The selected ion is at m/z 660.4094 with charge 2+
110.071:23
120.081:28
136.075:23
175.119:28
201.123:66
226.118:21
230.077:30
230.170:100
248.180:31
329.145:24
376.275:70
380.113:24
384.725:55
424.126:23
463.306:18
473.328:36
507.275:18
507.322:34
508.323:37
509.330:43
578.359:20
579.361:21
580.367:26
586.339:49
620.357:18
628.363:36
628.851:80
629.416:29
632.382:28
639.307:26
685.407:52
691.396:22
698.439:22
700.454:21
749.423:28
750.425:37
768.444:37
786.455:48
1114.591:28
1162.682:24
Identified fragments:
376.275  y1
629.416  y4
700.454  y5
507.275  b2
620.357  b3
691.396  b4
136.075  immonium Y
230.170  whole tag
Plausible peptides:
  (+229.16)-YNLAGPVK(+229.16), high
Modified residues: a TMT 6/10/11-plex tag on the N-terminus and a TMT 6/10/11-plex tag on K8
Calculated mass: 1318.8015 Da
Precursor error: +2.1 ppm
Share of listed intensity explained: 22%
Backbone bonds with an ion: 4 of 7
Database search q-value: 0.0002
Protein match: sulfate adenylyltransferase (sat, A0A6P1ZKR7)
Species: Oceanidesulfovibrio marinus
Order not shown by the fragments: Y1-N2, G5-V7

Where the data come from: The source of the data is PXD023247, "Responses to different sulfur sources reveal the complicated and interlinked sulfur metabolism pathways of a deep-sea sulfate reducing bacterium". Derived from Oceanidesulfovibrio marinus. Proteins were proteolysed with trypsin. Mass spectrometer: Q Exactive Plus. Fragmentation method: HCD.